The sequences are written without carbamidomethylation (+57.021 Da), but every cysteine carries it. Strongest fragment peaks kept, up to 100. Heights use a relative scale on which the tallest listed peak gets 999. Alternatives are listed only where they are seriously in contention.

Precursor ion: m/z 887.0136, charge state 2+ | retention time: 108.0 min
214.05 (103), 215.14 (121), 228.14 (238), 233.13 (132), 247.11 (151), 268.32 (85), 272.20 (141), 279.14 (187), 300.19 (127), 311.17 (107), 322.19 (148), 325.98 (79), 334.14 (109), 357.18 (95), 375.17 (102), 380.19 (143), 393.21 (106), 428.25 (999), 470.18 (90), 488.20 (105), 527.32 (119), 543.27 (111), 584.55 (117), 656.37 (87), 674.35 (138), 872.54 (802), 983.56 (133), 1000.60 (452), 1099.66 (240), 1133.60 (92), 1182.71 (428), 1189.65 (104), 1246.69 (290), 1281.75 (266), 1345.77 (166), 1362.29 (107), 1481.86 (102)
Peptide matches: {"VQK(+72.02)VM(+15.99)VQPINLIFR": 0.75, "none of these": 0.25}
Neutral mass: 1772.013 Da
Ion assignments: [(428.25, "b3+"), (872.54, "y7+"), (1000.60, "y8+"), (1182.71, "y10-CH4SO+"), (1246.69, "y10+"), (1099.66, "y9+"), (228.14, "b2+"), (1345.77, "y11+"), (247.11, "int. VM(+15.99)"), (322.19, "y2+"), (272.20, "int. K(+72.02)V-CO"), (674.35, "b5+"), (983.56, "y8-NH3+"), (300.19, "int. K(+72.02)V"), (527.32, "b4+"), (375.17, "int. M(+15.99)VQ")]

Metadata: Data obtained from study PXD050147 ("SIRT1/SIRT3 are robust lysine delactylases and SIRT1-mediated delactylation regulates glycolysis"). Material from Homo sapiens was analysed. Protein cleavage by trypsin. Instrument: Q Exactive HF (fragmentation by HCD).